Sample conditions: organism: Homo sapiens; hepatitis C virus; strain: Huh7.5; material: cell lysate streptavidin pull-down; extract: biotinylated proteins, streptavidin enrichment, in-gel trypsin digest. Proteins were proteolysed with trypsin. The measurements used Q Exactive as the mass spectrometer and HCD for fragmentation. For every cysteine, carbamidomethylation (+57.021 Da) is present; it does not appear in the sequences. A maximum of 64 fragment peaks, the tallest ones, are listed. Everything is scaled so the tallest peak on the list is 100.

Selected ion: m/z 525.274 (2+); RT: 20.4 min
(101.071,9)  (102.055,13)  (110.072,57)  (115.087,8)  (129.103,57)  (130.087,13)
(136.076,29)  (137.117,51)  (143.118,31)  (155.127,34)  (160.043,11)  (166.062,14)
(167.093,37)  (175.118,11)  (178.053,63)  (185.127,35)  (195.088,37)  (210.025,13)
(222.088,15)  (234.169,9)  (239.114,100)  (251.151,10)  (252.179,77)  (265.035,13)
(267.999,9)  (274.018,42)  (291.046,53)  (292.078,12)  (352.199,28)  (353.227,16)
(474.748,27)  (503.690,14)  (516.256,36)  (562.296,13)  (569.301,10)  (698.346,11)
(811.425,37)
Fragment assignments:
| m/z | ion |
|---|---|
| 102.055 | immonium E |
| 110.072 | immonium H |
| 137.117 | y1-H2O |
| 155.127 | y1 |
| 234.169 | y2-H2O |
| 239.114 | b2 |
| 251.151 | internal HL |
| 252.179 | y2 |
| 352.199 | b3 |
| 353.227 | y3 |
| 474.748 | y8^2+ |
| 698.346 | y6 |
| 811.425 | y7 |
Match: THLTEDTPK[Label:13C(6)15N(2)]
Est. probability: 0.99
Modifications: a heavy SILAC label on K9; Chemical formula: C38[13C]6H72N10[15N]2O17; Theoretical neutral mass: 1048.5280 Da; Source protein: Sterol-4-alpha-carboxylate 3-dehydrogenase, decarboxylating (NSDHL, Q15738)